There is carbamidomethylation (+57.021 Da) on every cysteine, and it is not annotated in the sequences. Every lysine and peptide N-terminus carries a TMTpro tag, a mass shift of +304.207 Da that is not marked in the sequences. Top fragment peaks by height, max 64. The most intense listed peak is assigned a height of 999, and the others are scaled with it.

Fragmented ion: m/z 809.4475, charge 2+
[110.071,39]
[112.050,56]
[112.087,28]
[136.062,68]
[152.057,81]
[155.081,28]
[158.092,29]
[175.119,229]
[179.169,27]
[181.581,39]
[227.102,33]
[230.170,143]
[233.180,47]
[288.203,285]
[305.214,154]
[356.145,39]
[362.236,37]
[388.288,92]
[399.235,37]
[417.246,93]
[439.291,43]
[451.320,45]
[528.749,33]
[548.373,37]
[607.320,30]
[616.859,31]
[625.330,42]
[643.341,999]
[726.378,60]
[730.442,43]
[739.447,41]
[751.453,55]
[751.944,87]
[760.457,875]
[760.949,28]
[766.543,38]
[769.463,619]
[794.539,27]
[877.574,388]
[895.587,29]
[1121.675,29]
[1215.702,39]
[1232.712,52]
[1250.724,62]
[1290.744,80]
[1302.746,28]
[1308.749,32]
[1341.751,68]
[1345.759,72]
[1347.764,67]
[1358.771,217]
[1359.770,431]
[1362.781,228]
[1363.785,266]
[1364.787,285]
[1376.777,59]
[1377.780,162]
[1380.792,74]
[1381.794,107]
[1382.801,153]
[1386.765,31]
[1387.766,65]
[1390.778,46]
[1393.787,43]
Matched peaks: 175.119 [y1 +R] | 288.203 [y2 +I] | 417.246 [y3 +E] | 643.341 [y5 +PE] | 362.236 [b1 +G] | 794.539 [b2 +K] | 158.092 [y1-NH3] | 399.235 [y3-H2O] | 625.330 [y5-H2O] | 726.378 [y6-H3PO4] | 877.574 [b3-H3PO4] | 1232.712 [b6-H3PO4] | 616.859 [b6-H3PO4++] | 766.543 [a2] | 760.457 [p-H3PO4++] | 227.102 [internal PE] | 356.145 [internal PEE] | 112.087 [immonium R-NH3] | 305.214 [intact tag]
Call: GKT(+79.97)PEEIR
Confidence in the match: 0.99
Chemical formula: C55[13C]14H119N14[15N]4O23P; Calculated mass: 1616.8784 Da; Explained intensity: 44%; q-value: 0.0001; Source protein: S-phase kinase-associated protein 1 (SKP1, P63208); Protein positions: 129-136; Observed mass: 1616.880 Da; Order not shown by the fragments: P4-E5

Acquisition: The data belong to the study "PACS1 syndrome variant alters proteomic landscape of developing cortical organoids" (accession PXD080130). The sample analysed here came from Homo sapiens. Sample conditions: material: cortical organoids. Protease used: trypsin. MS instrument: Orbitrap Fusion Lumos | fragmentation: HCD.